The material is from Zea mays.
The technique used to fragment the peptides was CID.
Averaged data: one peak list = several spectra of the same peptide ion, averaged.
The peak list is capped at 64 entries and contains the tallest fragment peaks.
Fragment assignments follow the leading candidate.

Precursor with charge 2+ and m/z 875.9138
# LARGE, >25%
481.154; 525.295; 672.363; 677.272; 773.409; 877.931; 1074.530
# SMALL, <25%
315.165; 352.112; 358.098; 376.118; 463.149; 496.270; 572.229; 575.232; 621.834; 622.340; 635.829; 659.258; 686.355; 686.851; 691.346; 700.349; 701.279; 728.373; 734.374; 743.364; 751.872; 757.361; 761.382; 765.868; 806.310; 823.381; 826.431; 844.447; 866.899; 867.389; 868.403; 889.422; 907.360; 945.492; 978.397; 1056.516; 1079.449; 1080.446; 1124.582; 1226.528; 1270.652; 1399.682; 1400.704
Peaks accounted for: y6 (677.272); b10 (1074.530); b6 (672.363); b7 (773.409); b5 (525.295); y4 (481.154); int. PVEMD (572.229); b13(2+) (700.349); b15(2+) (823.381); b14(2+) (765.868); b12 (1270.652); b8 (844.447); b9 (945.492); p-H2O(2+) (866.899); y3 (352.112); y10 13C (1080.446); y7 (806.310); y10 (1079.449); b12(2+) (635.829); int. EMD-H2O (358.098); b13 13C (1400.704); b13-H2O(2+) (691.346); b13 (1399.682); y4-H2O (463.149); y6-H2O (659.258); y9 (978.397); b14-NH3(2+) (757.361); b10-H2O (1056.516); p-NH3(2+) (867.389); y8 (907.360); b3 (315.165); b8-H2O (826.431); int. EMD (376.118)
Top hit: GKEPIFTATEPVEMDS
Confidence: confident
Next best: none in contention
Mods: none
Theoretical neutral mass: 1749.8131 Da
Order not fixed by the main ion series: G1-E3, P4-I5, P11-V12